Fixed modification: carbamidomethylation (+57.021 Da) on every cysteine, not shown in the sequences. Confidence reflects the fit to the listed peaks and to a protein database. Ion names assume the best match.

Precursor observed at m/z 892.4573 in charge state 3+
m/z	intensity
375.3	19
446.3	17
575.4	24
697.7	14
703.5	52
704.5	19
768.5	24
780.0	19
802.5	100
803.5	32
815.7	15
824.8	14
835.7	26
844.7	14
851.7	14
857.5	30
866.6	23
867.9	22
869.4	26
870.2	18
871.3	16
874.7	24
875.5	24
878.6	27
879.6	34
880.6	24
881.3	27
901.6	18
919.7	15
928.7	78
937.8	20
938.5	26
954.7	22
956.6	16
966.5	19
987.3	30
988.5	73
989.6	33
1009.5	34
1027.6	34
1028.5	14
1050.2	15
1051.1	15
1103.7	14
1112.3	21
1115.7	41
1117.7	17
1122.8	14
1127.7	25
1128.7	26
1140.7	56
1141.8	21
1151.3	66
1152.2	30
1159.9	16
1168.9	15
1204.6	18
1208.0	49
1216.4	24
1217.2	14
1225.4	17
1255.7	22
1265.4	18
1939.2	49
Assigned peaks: 375.3 (y3) | 446.3 (y4) | 575.4 (y5) | 703.5 (y6) | 802.5 (y7) | 901.6 (y8) | 988.5 (y9) | 1117.7 (y10) | 1204.6 (y11) | 824.8 (y15^2) | 954.7 (y18^2) | 1112.3 (y21^2) | 1168.9 (y22^2) | 1225.4 (y23^2) | 869.4 (b8) | 956.6 (b9) | 1027.6 (b10) | 1140.7 (b11) | 1255.7 (b12) | 780.0 (b15^2) | 844.7 (b16^2) | 937.8 (b18^2) | 987.3 (b19^2) | 1051.1 (b20^2) | 1115.7 (b21^2) | 1151.3 (b22^2) | 1208.0 (b23^2) | 1265.4 (b24^2) | 938.5 (b9-18) | 1009.5 (b10-18) | 1122.8 (b11-18) | 835.7 (b16-18^2) | 928.7 (b18-18^2) | 768.5 (b7 or y14^2) | 851.7 (y16-18^2 or b8-18) | 704.5 (y6 M+1) | 803.5 (y7 M+1) | 989.6 (y9 M+1) | 1028.5 (b10 M+1) | 1141.8 (b11 M+1)
Peptide: ILLLDEATSALDTDSESVVQEALDK
Probability: 99%
Mods: none | Precursor mass error: +2.4 ppm | Explained intensity: 69% | Backbone bonds with an ion: 20 of 24 | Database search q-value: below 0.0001 | Stretches of unproven order: D5-A7, T13-D14

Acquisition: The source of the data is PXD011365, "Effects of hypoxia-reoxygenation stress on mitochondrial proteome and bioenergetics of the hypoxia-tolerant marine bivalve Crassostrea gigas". The material is from Magallana gigas. The protease used was trypsin. Fragment tolerance: 0.5 m/z.